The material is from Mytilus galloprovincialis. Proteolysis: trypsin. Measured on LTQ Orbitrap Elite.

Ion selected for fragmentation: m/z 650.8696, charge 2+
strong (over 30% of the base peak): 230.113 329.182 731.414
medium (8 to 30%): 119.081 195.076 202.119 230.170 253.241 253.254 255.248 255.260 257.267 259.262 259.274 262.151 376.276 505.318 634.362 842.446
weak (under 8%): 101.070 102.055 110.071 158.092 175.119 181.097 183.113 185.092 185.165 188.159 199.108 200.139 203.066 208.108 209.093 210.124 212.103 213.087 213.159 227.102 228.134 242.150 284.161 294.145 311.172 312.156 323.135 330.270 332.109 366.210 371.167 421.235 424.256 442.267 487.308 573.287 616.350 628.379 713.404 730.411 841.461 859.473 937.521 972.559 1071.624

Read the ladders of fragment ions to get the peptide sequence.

Taking the precursor at m/z 650.8696 with its charge of 2+, we get a neutral mass of 1299.725 Da.

The y series goes from the C-terminus, and its starting value is water plus a proton (19.018):
y1 376.276: +357.258 = K(+229.16)
y2 505.318: +129.042 = E
y3 634.362: +129.044 = E
y4 731.414: +97.052 = P
y5 859.473: +128.059 = Q
y6 972.559: +113.086 = L/I
y7 1071.624: +99.065 = V
Delta (MH+ - last y): 229.11 = a gap, perhaps Q + T

Reading the b ions from the N-terminus, with a proton (1.007) as the start:
b2 230.113: +229.106 = a gap, perhaps Q + T
b3 329.182: +99.069 = V
b4 442.267: +113.085 = L/I

So far the sequence reads {229.106}VLQPEEK[TMT6plex], with masses in place of the unread parts. I and L are not distinguished.

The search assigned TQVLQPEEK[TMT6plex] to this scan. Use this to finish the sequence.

TQ weighs 229.106, for the gap of 229.106.
The whole peptide comes to 1299.724 Da, against 1299.725 measured.

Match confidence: almost certain, 99%
Annotation: imm Q 101.070 | imm E 102.055 | int. VL-CO 185.165 | int. PE-CO 199.108 | int. QV-CO 200.139 | a2 202.119 | int. PE-H2O 209.093 | b2-H2O 212.103 | b2-NH3 213.087 | int. VL 213.159 | int. PE 227.102 | int. QV 228.134 | b2 230.113 | cleaved tag 230.170 | int. LQ 242.150 | b3-H2O 311.172 | b3-NH3 312.156 | b3 329.182 | y4++ 366.210 | y1 376.276 | y5-H2O++ 421.235 | b4-H2O 424.256 | b4 442.267 | y2-H2O 487.308 | y2 505.318 | y3-H2O 616.350 | y3 634.362 | y4-H2O 713.404 | y4 731.414 | y5-H2O 841.461 | y5-NH3 842.446 | y5 859.473 | y6 972.559 | y7 1071.624